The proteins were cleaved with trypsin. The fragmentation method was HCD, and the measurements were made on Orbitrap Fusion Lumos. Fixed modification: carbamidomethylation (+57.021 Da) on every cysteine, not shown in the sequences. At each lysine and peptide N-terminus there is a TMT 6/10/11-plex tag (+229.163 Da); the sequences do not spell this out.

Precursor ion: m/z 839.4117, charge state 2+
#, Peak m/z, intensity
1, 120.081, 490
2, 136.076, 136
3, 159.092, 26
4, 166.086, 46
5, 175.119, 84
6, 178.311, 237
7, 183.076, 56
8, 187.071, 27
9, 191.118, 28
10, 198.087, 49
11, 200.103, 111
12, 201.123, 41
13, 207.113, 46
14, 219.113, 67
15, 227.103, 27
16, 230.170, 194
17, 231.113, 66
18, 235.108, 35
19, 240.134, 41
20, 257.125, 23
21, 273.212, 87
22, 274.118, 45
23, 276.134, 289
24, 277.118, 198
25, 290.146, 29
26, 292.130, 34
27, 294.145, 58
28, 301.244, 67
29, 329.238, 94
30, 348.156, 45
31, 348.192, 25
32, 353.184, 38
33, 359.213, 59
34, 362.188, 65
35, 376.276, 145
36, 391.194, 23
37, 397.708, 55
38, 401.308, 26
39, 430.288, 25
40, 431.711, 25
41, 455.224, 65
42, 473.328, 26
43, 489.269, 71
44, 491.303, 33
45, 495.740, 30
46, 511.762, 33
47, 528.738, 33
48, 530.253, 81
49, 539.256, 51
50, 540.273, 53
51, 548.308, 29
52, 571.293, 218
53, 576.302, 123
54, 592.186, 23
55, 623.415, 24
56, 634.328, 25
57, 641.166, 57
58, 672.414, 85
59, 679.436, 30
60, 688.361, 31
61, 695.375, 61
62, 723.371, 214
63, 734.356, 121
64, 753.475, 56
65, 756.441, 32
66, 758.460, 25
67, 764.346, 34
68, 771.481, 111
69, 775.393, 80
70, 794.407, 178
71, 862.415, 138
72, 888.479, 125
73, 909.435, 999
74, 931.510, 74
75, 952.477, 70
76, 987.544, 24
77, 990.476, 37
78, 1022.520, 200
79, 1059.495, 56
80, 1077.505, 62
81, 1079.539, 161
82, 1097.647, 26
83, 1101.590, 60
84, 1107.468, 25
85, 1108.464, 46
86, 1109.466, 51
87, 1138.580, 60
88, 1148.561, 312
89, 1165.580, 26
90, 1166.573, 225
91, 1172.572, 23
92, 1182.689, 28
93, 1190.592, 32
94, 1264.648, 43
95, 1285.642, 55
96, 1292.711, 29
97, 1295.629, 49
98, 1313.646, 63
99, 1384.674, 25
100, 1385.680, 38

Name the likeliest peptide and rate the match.
1) VCSFADLGSFAQF (prob. 99%)

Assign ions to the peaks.
m/z 166.09: y(1)
m/z 294.15: y(2)
m/z 329.24: b(1)
m/z 489.27: b(2)
m/z 576.30: b(3)
m/z 723.37: b(4)
m/z 794.41: b(5)
m/z 909.44: b(6)
m/z 1022.52: b(7)
m/z 1079.54: b(8)
m/z 1166.57: b(9)
m/z 1313.65: b(10)
m/z 1384.67: b(11)
m/z 276.13: y(2)-H2O
m/z 277.12: y(2)-NH3
m/z 348.16: y(3)-NH3
m/z 1148.56: b(9)-H2O
m/z 1295.63: b(10)-H2O
m/z 301.24: a(1)
m/z 548.31: a(3)
m/z 695.38: a(4)
m/z 1138.58: a(9)
m/z 1285.64: a(10)
m/z 187.07: int(AD)
m/z 191.12: int(FA-CO)
m/z 200.10: int(AQ)
m/z 207.11: int(SF-CO)
m/z 219.11: int(FA)
m/z 235.11: int(SF)
m/z 274.12: int(GSF-H2O)
m/z 292.13: int(GSF)
m/z 120.08: imm. F
m/z 230.17: cleaved tag
m/z 1385.68: b(11) M+1